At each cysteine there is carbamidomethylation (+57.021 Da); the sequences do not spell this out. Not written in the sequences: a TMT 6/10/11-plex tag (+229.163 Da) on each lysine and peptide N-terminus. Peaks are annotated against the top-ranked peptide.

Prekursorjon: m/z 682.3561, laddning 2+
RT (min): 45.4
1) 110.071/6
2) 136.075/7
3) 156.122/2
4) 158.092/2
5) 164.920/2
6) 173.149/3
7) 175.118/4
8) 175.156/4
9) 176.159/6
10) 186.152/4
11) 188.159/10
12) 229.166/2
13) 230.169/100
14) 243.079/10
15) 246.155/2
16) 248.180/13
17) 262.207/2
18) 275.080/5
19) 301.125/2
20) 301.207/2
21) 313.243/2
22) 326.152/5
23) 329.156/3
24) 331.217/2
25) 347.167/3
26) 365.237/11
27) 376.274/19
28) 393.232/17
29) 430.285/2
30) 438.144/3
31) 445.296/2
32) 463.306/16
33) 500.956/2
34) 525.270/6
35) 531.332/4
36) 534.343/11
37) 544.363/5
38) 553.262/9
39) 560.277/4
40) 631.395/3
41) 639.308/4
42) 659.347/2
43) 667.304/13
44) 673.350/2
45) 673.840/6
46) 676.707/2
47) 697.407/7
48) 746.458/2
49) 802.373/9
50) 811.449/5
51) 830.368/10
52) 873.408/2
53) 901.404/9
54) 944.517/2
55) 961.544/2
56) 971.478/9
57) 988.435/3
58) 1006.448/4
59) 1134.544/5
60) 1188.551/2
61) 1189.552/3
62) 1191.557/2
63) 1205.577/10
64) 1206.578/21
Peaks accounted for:
136.08: imm(Y)
230.17: cleaved tag
365.24: a1
376.27: y1
393.23: b1
438.14: CNY internal
445.30: y2-H2O
463.31: y2
525.27: a2
534.34: y3
553.26: b2
639.31: a3
667.30: b3
673.35: prec-H2O²⁺
673.84: prec-NH3²⁺
697.41: y4
802.37: a4
811.45: y5
830.37: b4
873.41: a5
901.40: b5
971.48: y6
988.44: b6
Sequence: YCNYASK 0.99
Chemical formula: C55[13C]8H96N12[15N]2O17S
Intensity explained: 62%
Species: Mus musculus
Measured neutral mass: 1362.698 Da

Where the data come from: Sampled organism(s): Mus musculus. Sample conditions: material: CD4+ T cell blasts; extract: streptavidin affinity purification; mixed: p110δ-AviTag vs control pull-down, unstimulated vs TCR-stimulated. The sample was digested using trypsin. MS instrument: Q Exactive Plus | fragmentation: HCD.